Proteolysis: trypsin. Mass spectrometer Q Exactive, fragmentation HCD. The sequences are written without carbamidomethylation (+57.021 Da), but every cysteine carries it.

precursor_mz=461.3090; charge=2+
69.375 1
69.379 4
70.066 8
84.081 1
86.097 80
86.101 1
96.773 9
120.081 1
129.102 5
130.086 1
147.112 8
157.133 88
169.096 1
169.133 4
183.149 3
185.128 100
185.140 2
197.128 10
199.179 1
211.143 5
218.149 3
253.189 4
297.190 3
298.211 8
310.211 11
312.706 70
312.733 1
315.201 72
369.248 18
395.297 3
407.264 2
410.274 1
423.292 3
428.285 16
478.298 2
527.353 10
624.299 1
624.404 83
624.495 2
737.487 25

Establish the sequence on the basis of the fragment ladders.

The precursor sits at m/z 461.3090 with charge 2+, so the neutral mass is 920.603 Da.

The y series goes from the C-terminus, and its starting value is water plus a proton (19.018):
y1 147.112: +128.094 = K
y2 218.149: +71.037 = A
y3 315.201: +97.052 = P
y4 428.285: +113.084 = L/I
y5 527.353: +99.068 = V
y6 624.404: +97.051 = P
y7 737.487: +113.083 = L/I
Intact peptide (MH+) less the final y ion: 184.12 = a gap consistent with A + L/I

b ions: N-terminus first, starting mass one proton (1.007):
b2 185.128: +184.121 = a gap consistent with A + L/I
b3 298.211: +113.083 = L/I

From these steps alone: [184.121]LPVLPAK. I and L are not distinguished.

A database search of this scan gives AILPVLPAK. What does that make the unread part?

184.121: AI, 184.121 by calculation
Total: 920.606 Da calculated, 920.603 Da from the precursor.

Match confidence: confident
Matched peaks: y1 at 147.11, y2 at 218.15, y3 at 315.20, y4 at 428.29, y5 at 527.35, y6 at 624.40, y6++ at 312.71, y7 at 737.49, y7++ at 369.25, b2 at 185.13, b3 at 298.21, y1-H2O at 129.10, y1-NH3 at 130.09, y3-H2O at 297.19, y4-H2O at 410.27, a2 at 157.13, int(PA) at 169.10, int(PV-CO) at 169.13, int(LP-CO) at 183.15, int(PV) at 197.13, int(LP) at 211.14, int(LPV) at 310.21, int(PVLP) at 407.26, int(ILPV) at 423.29, int(PVLPA) at 478.30, Imm-P at 70.07, Imm-K-NH3 at 84.08, Imm-L/I at 86.10